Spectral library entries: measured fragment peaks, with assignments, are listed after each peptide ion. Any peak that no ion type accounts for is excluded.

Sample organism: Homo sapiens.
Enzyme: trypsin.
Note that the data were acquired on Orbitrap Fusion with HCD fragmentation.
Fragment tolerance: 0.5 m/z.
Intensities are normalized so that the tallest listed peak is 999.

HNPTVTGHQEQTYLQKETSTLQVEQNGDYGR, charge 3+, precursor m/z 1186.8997
235.07[144] "b2-NH3", 252.10[999] "b2", 395.22[229] "y3", 632.38[134] "b6-H2O", 681.37[76] "y6",
747.48[120] "b13^2", 804.13[143] "b14^2", 809.42[121] "y7", 844.49[80] "b8", 868.10[212] "b15^2",
913.12[156] "y16^2", 938.47[212] "y8", 996.81[178] "b17^2", 1037.60[181] "y9", 1165.65[362] "y10 or y20^2",
1181.31[623] "p-H2O^3", 1261.85[80] "b22^2", 1278.74[125] "y11", 1311.29[150] "b23^2", 1312.62[87] "b12-H2O",
1379.62[130] "y12", 1466.94[96] "y13", 1506.03[146] "y26^2", 1567.84[86] "y14", 1654.72[430] "y29^2",
1696.93[78] "y15"
Match confidence: 0.99

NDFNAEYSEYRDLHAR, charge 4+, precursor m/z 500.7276
136.14[348] "imm. Y", 175.13[239] "y1", 230.07[168] "b2", 246.17[131] "y2", 248.93[172] "y4^2",
465.66[280] "y7^2", 496.26[254] "y4", 530.47[299] "y8^2", 574.00[690] "y9^2", 655.50[999] "y10^2",
720.07[425] "y11^2", 755.63[546] "y12^2", 812.60[221] "y13^2", 930.45[34] "y7", 943.55[25] "y15^2",
1129.51[23] "y9-NH3"
Match confidence: 0.99